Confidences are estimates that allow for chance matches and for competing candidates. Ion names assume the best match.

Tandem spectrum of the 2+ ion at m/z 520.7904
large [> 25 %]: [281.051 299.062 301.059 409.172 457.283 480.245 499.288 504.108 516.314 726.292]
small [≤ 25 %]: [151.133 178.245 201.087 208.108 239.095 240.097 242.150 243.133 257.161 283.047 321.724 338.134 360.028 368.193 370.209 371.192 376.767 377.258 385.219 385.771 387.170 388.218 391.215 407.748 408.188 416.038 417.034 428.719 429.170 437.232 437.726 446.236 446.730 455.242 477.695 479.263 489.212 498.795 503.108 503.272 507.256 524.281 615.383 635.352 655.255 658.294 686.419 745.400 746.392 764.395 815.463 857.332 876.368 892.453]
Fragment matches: 388.218: y3 +QQL, 516.314: y4 +K, 615.383: y5 +V, 686.419: y6 +A, 815.463: y7 +E, 391.215: b7++, 455.242: b8++ +Q, 242.150: y2-H2O, 243.133: y2-NH3, 370.209: y3-H2O, 371.192: y3-NH3, 499.288: y4-NH3, 208.108: b2-H2O, 338.134: b3-NH3, 408.188: b4-H2O, 409.172: b4-NH3, 507.256: b5-H2O, 635.352: b6-H2O, 764.395: b7-NH3, 892.453: b8-NH3, 446.236: b8-H2O++, 446.730: b8-NH3++, 385.219: int. KQQ
Sequences that fit:
1. QPEAVKQQL - 99%
Modified residues: none
Mass error: +0.0 ppm
Cleavages seen: 7 of 8
Taxon: Homo sapiens
Neutral mass: 1039.566 Da
Apparently also in the isolation window: SPMADRSMM(+15.99) [z=2] - 387.170: b4, 655.255: y5, 658.294: b6, 726.292: y6, 857.332: y7, 876.368: b8

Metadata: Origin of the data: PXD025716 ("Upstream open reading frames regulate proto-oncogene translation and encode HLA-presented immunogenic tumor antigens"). The analysed material came from Homo sapiens. The sample: material: CD34-enriched hematopoietic progenitor cells from mobilized blood; clinical group: benign (no hematological malignancy); extract: HLA class I peptides (W6/32 immunoaffinity); method: nano-LC-MS/MS, Orbitrap Fusion Lumos, CID, positive. The peptides were not produced by a protease digestion step. For these spectra the fragmentation method was CID.